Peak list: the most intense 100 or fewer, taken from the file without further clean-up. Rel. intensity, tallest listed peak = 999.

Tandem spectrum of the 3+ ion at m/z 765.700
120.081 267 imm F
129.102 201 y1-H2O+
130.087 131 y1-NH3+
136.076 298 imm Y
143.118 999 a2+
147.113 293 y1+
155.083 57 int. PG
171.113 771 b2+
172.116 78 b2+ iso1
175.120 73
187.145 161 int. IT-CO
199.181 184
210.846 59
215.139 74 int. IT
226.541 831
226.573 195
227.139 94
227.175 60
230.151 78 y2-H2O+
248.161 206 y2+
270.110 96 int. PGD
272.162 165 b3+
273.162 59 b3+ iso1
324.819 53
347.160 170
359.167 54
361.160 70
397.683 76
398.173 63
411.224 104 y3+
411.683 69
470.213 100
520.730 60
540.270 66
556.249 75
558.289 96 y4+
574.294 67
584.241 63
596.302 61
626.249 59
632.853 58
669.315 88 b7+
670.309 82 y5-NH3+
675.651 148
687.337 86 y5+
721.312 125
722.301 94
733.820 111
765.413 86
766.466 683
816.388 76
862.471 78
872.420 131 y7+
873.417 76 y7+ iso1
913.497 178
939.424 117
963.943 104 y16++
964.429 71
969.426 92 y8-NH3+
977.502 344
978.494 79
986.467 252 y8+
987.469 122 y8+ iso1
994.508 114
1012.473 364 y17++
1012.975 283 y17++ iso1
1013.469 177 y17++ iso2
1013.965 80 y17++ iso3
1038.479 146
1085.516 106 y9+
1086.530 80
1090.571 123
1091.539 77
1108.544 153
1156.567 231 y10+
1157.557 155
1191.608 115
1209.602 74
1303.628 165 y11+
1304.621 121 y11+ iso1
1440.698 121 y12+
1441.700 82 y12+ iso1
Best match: GITPGDQWHFAVNGQEFYTK 0.99
Modifications: none; Chemical formula: C106H147N27O31; Calculated monoisotopic mass: 2294.0756 Da; Explained intensity: 54%; Cleavages seen: 15 of 19; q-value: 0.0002; Protein: Beta-mannosidase A (FOMPIDRAFT_63334, S8F5T1); Measured neutral mass: 2294.078 Da; Order taken from the database: G1-I2, G5-Q7, G14-Q15

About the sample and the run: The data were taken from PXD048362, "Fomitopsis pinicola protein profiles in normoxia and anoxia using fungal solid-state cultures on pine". Sample origin: Fomitopsis pinicola. Protease for the digest: trypsin. Data were collected on Orbitrap Exploris 480.